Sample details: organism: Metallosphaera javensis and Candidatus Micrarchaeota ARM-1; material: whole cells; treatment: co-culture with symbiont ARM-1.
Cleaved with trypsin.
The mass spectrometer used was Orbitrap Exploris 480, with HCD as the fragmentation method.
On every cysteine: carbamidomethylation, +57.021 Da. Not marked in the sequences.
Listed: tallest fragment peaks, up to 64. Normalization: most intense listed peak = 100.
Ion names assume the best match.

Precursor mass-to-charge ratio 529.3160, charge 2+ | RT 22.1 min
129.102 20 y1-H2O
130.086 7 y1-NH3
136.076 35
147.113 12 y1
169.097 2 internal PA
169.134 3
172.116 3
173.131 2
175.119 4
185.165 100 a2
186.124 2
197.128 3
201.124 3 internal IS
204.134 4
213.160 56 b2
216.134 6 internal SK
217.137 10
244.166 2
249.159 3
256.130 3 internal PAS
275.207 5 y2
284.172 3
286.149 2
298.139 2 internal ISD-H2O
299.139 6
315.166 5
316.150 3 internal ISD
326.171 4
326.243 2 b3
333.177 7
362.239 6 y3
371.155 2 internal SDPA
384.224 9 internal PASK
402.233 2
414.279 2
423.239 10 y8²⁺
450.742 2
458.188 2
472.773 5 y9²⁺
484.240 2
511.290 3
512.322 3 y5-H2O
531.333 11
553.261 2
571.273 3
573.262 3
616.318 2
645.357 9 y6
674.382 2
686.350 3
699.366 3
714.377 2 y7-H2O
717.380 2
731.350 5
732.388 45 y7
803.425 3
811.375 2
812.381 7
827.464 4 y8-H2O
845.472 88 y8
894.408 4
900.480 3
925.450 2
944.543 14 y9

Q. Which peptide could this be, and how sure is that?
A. IVISDPASKK - 0.99

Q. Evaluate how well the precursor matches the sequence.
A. Expected m/z 529.3162; deviation -0.4 ppm.

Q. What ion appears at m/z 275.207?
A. For m/z 275.207, the assignment is y2: the last 2 residues (KK), charge 1+.

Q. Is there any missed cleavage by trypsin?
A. 1 skipped, after K9.

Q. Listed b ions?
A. b2 and b3.